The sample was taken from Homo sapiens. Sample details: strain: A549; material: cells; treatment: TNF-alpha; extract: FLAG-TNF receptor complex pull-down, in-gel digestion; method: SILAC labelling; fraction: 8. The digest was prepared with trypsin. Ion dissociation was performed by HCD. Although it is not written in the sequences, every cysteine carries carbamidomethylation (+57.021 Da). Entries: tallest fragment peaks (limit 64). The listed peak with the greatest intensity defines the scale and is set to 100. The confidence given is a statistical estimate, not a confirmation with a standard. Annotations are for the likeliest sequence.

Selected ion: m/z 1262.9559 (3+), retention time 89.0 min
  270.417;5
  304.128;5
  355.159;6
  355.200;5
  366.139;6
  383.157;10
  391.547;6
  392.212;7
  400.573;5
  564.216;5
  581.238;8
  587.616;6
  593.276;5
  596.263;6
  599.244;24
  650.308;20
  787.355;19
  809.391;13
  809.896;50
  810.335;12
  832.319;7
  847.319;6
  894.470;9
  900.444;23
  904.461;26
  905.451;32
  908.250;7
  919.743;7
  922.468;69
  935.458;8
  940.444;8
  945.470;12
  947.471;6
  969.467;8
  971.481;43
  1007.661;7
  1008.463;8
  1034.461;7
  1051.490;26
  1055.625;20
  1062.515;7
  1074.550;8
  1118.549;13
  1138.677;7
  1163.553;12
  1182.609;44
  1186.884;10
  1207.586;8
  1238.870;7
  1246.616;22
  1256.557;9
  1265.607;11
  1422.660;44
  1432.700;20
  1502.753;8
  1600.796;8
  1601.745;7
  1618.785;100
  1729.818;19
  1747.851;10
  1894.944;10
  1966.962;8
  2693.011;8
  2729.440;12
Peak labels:
- 1618.79: y18
- 922.47: b8
- 809.90: y18++
- 1422.66: y16
- 905.45: b8-NH3
- 1051.49: y11
- 904.46: b8-H2O
- 599.24: b5
- 650.31: y8
- 1432.70: y31++
- 1729.82: y19-NH3
- 809.39: b7
- 1118.55: y24++
- 810.34: y9
- 894.47: a8
- 1600.80: y18-H2O
- 581.24: b5-H2O
- 1207.59: y13
- 392.21: y4
- 1601.75: y18-NH3
- 1034.46: y11-NH3
- 947.47: y20++
- 355.20: internal-PVGT
Candidates, best first:
- YFSSNPIIPSQSAASSAIAFQPVGTGGVQLCGGGSTGSK via the M+1 peak (90%)
Elemental formula: C164H257N45O56S
Explained intensity: 55%
Bond coverage: 12 of 38
Protein: Corneodesmosin (CDSN, Q15517)
Taxon: Homo sapiens
Order not shown by the fragments: Y1-N5, P6-I7, P9-S15, S16-A19, F20-Q21, P22-V23, G24-G26, G27-V28, Q29-L30, G32-S35, T36-K39